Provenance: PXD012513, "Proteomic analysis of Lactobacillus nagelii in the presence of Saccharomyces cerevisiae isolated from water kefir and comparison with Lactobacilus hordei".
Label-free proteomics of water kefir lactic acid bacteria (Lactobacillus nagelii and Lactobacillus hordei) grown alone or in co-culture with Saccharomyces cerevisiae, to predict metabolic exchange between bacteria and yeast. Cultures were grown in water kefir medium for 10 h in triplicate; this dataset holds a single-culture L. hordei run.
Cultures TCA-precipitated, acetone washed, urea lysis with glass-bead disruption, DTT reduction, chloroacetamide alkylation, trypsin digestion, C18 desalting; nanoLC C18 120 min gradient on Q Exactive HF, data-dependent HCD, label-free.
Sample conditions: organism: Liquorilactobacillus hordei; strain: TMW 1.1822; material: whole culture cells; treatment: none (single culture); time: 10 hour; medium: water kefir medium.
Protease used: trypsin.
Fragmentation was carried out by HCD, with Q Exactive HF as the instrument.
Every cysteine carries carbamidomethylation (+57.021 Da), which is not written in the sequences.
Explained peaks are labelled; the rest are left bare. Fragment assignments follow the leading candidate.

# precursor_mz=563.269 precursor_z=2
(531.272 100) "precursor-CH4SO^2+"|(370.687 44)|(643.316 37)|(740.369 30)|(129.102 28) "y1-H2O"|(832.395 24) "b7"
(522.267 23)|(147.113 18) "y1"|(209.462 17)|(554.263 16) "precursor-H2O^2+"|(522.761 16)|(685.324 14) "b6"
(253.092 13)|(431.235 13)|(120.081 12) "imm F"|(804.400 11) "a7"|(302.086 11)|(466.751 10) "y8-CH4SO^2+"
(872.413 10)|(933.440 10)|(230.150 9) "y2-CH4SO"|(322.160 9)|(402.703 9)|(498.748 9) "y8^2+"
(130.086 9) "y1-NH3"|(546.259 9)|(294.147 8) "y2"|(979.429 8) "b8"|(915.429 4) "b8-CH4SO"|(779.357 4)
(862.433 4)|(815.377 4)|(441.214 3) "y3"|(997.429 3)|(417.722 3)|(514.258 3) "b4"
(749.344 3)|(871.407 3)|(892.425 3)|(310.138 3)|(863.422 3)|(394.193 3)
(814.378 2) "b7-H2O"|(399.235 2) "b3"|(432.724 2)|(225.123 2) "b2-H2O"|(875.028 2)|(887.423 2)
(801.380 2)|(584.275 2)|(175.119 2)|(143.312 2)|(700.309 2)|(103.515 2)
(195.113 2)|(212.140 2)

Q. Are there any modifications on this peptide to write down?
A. Yes: oxidation on M8.

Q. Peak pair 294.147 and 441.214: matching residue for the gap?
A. Spacing 147.067 -> phenylalanine (F), residue mass 147.068.

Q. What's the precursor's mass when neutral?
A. First m/z − 1.00728, then × 2: 1124.523 Da.

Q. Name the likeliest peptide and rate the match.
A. ELRDGNFM(ox)K
Assignment confidence: high